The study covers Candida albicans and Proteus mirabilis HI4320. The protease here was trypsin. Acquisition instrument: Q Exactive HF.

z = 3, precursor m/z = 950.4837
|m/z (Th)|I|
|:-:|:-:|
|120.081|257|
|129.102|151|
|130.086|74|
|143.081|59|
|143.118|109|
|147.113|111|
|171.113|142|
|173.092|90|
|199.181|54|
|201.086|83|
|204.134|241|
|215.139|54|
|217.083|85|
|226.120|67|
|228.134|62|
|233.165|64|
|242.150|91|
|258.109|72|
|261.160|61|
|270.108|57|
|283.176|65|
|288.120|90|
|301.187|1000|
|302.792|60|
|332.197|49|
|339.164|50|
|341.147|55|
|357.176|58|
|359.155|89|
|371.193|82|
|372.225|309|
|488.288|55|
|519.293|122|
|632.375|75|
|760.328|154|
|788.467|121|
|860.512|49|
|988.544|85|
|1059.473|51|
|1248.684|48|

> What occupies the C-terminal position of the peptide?
K (lysine).

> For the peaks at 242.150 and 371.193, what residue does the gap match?
The two peaks differ by 129.043; this matches glutamate (E), residue mass 129.043.

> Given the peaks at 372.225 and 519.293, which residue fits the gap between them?
The difference is 147.068, which corresponds to phenylalanine (F), residue mass 147.068.

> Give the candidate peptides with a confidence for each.
  AVAEGANM(+15.99)PTTIAATDAFIEAGVLFAPGK (confident)

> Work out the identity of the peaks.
{"120.081": "imm(F)", "129.102": "y1-H2O", "130.086": "y1-NH3", "143.081": "int. AA", "143.118": "a2", "147.113": "y1", "171.113": "b2", "173.092": "int. AT", "201.086": "int. AE", "204.134": "y2", "215.139": "int. TI", "217.083": "int. TD", "226.120": "int. APG", "228.134": "int. AGV", "233.165": "int. FI-CO", "242.150": "b3", "258.109": "int. AEG", "261.160": "int. FI", "270.108": "int. ATD-H2O", "283.176": "y3-H2O", "288.120": "int. ATD", "301.187": "y3", "332.197": "int. AFI", "357.176": "int. VAEG", "359.155": "int. AATD", "371.193": "b4", "372.225": "y4", "519.293": "y5", "632.375": "y6", "760.328": "b8", "788.467": "y8", "988.544": "y10", "1059.473": "b11"}

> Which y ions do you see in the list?
y1, y2, y3, y4, y5, y6, y8 and y10.

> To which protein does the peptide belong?
Glutamate dehydrogenase (gdhA, B4F018, Proteus mirabilis), residues 341 to 369.

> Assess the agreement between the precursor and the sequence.
Using the theoretical m/z of 950.4845, one obtains an error of -0.9 ppm.

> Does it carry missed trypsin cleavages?
Zero.